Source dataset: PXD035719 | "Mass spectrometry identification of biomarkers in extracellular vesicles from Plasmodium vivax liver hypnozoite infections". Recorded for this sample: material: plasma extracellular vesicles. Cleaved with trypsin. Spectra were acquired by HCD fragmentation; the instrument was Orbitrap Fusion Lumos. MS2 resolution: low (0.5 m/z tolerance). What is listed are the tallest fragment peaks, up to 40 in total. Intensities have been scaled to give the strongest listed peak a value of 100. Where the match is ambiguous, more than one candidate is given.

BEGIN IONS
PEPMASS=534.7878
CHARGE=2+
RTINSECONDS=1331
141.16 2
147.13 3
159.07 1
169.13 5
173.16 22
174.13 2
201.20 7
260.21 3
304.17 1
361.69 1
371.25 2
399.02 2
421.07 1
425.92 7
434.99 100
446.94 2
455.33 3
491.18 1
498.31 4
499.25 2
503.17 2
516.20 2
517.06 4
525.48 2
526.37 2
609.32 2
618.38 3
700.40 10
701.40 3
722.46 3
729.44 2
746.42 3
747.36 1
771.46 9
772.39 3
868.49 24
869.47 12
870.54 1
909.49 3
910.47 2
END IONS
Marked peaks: 147.13 (y1), 173.16 (a2), 201.20 (b2), 260.21 (y2), 425.92 (y8-H2O++), 434.99 (y8++), 498.31 (y4), 700.40 (y6), 701.40 (y6 isotope), 771.46 (y7), 772.39 (y7 isotope), 868.49 (y8), 869.47 (y8 isotope)
Hits: {"SLPASDTHLK": "99%"}
Mods: none | Intensity explained: 78% | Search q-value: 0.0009 | Order not shown by the fragments: S1-L2, S5-D6, T7-H8